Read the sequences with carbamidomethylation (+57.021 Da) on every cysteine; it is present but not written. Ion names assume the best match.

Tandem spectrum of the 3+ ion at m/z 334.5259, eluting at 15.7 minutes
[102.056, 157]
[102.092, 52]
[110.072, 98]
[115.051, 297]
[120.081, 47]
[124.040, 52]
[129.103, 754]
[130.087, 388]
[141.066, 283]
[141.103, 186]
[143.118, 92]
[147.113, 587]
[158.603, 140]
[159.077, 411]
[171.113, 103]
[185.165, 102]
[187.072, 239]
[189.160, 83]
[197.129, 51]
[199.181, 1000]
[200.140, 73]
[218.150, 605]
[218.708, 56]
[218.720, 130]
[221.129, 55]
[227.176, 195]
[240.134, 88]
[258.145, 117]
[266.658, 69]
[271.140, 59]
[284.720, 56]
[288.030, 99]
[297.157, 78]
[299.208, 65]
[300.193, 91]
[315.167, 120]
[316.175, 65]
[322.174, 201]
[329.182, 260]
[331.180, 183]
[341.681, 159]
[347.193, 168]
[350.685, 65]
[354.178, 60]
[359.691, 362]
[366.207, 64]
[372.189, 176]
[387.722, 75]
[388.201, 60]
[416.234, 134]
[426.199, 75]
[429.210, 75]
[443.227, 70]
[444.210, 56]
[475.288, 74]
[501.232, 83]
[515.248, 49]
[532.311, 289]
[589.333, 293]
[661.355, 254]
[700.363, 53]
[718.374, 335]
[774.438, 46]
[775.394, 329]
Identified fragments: 147.11 -> y1 +K | 218.15 -> y2 +A | 347.19 -> y3 +E | 589.33 -> y4 +K[GG] | 718.37 -> y5 +E | 359.69 -> y5 2+ | 775.39 -> y6 +G | 388.20 -> y6 2+ | 227.18 -> b2 +IL | 129.10 -> y1-H2O | 130.09 -> y1-NH3 | 200.14 -> y2-H2O | 329.18 -> y3-H2O | 700.36 -> y5-H2O | 350.69 -> y5-H2O 2+ | 199.18 -> a2 | 143.12 -> internal-LG-CO | 159.08 -> internal-GE-CO | 171.11 -> internal-LG | 187.07 -> internal-GE | 354.18 -> internal-EK[GG]-H2O | 372.19 -> internal-EK[GG] | 429.21 -> internal-GEK[GG] | 443.23 -> internal-K[GG]EA | 501.23 -> internal-EK[GG]E | 102.06 -> immonium E
Best hit: ILGEK[GG]EAK
Assignment confidence: 99%
Other possibilities: n/a
Chemical formula: C43H76N12O15
Error: +0.6 ppm
Explained intensity: 62%
From protein: E3 ubiquitin-protein ligase TRIM21 (TRIM21, P19474)
Location: 210-217
Measured neutral mass: 1000.556 Da

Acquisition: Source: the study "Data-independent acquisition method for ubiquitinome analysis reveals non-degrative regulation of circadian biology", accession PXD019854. The sample was obtained from Homo sapiens. The sample: strain: U2OS; material: cells; treatment: MG132 (proteasome inhibitor); dose: 10 µM; time: 4 h; medium: DMEM with 10% fetal bovine serum; extract: diGly (K-ε-GG) antibody enrichment; fraction: pool P1. Digestion of the proteins employed trypsin. MS/MS on Q Exactive, fragmentation by HCD.